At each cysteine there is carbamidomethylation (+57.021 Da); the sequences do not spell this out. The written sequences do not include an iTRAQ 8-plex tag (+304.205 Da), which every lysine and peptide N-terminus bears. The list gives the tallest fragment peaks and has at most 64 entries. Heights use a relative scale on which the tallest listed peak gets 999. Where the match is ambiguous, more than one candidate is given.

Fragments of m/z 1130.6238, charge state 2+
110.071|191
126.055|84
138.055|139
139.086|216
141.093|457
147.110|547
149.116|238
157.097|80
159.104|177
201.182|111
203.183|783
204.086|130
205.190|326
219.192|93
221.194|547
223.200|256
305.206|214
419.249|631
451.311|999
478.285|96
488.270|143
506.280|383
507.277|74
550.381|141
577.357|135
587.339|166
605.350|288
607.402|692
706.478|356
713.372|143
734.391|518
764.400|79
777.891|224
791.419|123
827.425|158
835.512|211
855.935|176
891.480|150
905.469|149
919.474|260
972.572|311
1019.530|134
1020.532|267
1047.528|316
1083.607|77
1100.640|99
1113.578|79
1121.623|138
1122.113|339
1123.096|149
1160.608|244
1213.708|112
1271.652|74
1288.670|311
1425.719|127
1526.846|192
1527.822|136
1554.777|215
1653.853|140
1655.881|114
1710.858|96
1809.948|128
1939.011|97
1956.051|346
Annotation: y1 +K 451.311, y2 +V 550.381, y3 +G 607.402, y4 +V 706.478, y5 +E 835.512, y6 +H 972.572, y7 +Q 1100.640, y8 +L 1213.708, y11 +GQQ 1526.846, y12 +E 1655.881, b1 +N 419.249, b2 +S 506.280, b3 +V 605.350, b4 +E 734.391, b5 +G 791.419, b6 +Q 919.474, b7 +Q 1047.528, b8 +L 1160.608, b9 +Q 1288.670, b10 +H 1425.719, b10(2+) 713.372, b11 +E 1554.777, b11(2+) 777.891, b12 +V 1653.853, b12(2+) 827.425, b13 +G 1710.858, b13(2+) 855.935, b14 +V 1809.948, b14(2+) 905.469, y7-NH3 1083.607, b2-H2O 488.270, b3-H2O 587.339, b9-NH3 1271.652, a2 478.285, a3 577.357, a6 891.480, a7 1019.530, parent-H2O(2+) 1121.623, parent-NH3(2+) 1122.113, internal-VG 157.097, Imm-H 110.071
Candidates, best first:
- NSVEGQQLQHEVGVK | confident
Modified residues: only the fixed ones | Elemental formula: C83[13C]14H162N28[15N]2O31 | Calculated mass: 2259.2433 Da | Mass error: -4.5 ppm | Share of listed intensity explained: 63% | Bonds covered: 14 of 14 | Protein: Gamma-interferon-inducible lysosomal thiol reductase (C7M84_018780, A0A423SGN1) | Organism: Penaeus vannamei | Neutral mass: 2259.233 Da | Specificity: one end was not made by the enzyme | Residues the ladder does not order: none

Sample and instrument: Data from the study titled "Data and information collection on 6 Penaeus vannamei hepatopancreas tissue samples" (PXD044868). The sample derives from Penaeus vannamei. Recorded for this sample: material: hepatopancreas; treatment: white spot syndrome virus infection; time: 12 h post infection. Cleaved with trypsin. Instrument of acquisition: Q Exactive HF.